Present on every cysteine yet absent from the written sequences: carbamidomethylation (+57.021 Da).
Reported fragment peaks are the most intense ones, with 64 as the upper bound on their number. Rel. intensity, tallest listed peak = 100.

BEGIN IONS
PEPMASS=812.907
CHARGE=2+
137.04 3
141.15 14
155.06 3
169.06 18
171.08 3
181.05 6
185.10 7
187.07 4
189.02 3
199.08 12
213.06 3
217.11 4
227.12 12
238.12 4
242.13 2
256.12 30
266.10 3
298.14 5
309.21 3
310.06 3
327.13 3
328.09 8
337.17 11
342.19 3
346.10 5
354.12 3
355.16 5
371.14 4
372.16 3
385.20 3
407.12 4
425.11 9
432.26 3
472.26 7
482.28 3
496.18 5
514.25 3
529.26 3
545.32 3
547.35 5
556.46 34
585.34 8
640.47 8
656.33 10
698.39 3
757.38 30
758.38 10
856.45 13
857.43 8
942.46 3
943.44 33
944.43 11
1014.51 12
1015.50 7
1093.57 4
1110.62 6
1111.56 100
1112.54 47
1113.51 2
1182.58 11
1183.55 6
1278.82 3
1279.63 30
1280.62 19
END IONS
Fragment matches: y1+ = 185.10 | a2+ = 189.02 | b2-H2O+ = 199.08 | b2+ = 217.11 | y2-H2O+ = 238.12 | y2+ = 256.12 | b3-H2O+ = 328.09 | b3+ = 346.10 | y3-NH3+ = 354.12 | y3+ = 371.14 | b4-H2O+ = 425.11 | b5-H2O+ = 496.18 | b5+ = 514.25 | y11++ = 556.46 | y5+ = 585.34 | y13++ = 640.47 | y6+ = 656.33 | y7+ = 757.38 | y7+ isotope = 758.38 | y8+ = 856.45 | y8+ isotope = 857.43 | y9+ = 943.44 | y9+ isotope = 944.43 | y10+ = 1014.51 | y10+ isotope = 1015.50 | y11-H2O+ = 1093.57 | y11+ = 1111.56 | y11+ isotope = 1112.54 | y12+ = 1182.58 | y12+ isotope = 1183.55 | y13+ = 1279.63 | y13+ isotope = 1280.62
Call: ESEPAPASVTALTDAR(+10.01) (firm)
PTMs: a heavy SILAC label on R16
Molecular formula: C61[13C]6H111N15[15N]4O27
Calculated mass: 1623.7979 Da
Matched intensity: 76%
Bond coverage: 13 of 15
From protein: Heat shock factor protein 1 (HSF1, Q00613)
Location: 337-352
Organism: Homo sapiens

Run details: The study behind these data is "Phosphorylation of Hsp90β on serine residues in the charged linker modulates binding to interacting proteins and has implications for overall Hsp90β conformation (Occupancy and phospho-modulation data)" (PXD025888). Sample from Homo sapiens. The mass spectrometer was Orbitrap Fusion. MS2 resolution: low (0.5 m/z tolerance).